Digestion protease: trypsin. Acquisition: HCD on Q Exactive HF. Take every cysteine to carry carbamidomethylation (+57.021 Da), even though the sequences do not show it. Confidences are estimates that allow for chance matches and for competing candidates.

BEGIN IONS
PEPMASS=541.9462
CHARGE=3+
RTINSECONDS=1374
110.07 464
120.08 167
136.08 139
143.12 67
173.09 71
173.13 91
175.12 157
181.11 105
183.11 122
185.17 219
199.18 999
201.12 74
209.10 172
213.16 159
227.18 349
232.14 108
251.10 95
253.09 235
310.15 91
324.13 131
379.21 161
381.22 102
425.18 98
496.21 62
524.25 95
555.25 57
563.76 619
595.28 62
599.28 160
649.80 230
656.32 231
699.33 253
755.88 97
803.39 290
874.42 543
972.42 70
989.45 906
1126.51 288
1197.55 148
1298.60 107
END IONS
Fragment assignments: 175.12 (y1 +R), 232.14 (y2 +G), 379.21 (y3 +F), 656.32 (y5 +NY), 803.39 (y6 +F), 874.42 (y7 +A), 989.45 (y8 +D), 1126.51 (y9 +H), 563.76 (y9++), 1197.55 (y10 +A), 599.28 (y10++), 1298.60 (y11 +T), 649.80 (y11++), 699.33 (y12++ +V), 755.88 (y13++ +L), 227.18 (b2 +IL), 972.42 (y8-NH3), 555.25 (y9-NH3++), 199.18 (a2), 173.09 (internal-TA), 173.13 (internal-VT-CO), 181.11 (internal-AH-CO), 183.11 (internal-VT-H2O), 185.17 (internal-LV-CO), 201.12 (internal-VT), 209.10 (internal-AH), 213.16 (internal-LV), 253.09 (internal-HD), 310.15 (internal-TAH), 324.13 (internal-AHD), 425.18 (internal-TAHD), 110.07 (imm. H), 120.08 (imm. F), 136.08 (imm. Y)
Suggested sequence: ILVTAHDAFNYFGR
Reliability: very strong
Calculated monoisotopic mass: 1622.8205 Da
Bonds covered: 12 of 13
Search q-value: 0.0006
Residues whose order the peaks leave open: N10-Y11